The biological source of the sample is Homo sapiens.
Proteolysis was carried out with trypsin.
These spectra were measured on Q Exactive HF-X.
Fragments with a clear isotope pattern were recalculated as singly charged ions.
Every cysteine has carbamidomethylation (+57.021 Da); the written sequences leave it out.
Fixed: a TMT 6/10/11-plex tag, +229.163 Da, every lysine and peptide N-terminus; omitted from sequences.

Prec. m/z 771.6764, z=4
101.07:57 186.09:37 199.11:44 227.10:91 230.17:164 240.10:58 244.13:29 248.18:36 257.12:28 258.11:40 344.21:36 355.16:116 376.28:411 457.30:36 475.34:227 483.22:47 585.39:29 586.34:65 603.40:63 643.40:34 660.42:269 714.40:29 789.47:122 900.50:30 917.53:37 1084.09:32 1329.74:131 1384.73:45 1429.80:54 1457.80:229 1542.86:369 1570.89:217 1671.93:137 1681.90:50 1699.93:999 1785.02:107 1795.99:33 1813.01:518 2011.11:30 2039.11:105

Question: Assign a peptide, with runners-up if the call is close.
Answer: NLEQEEKQLELPEQQEGQVK (confidence 99%)

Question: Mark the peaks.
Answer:
mz,ion
101.07,imm. Q
186.09,int(GQ)
199.11,int(PE-CO)
227.10,int(PE)
230.17,whole tag
240.10,int(EQ-H2O)
257.12,int(QQ)
258.11,int(EQ)
344.21,b1
355.16,int(PEQ)
376.28,y1
457.30,b2
475.34,y2
483.22,int(PEQQ)
585.39,y3-H2O
586.34,b3
603.40,y3
643.40,y4-NH3
660.42,y4
714.40,b4
789.47,y5
900.50,y6-NH3
917.53,y6
1084.09,b14++
1329.74,b7
1429.80,a8
1457.80,b8
1570.89,b9
1671.93,a10
1681.90,b10-H2O
1699.93,b10
1785.02,a11
1795.99,b11-NH3
1813.01,b11
2011.11,a13
2039.11,b13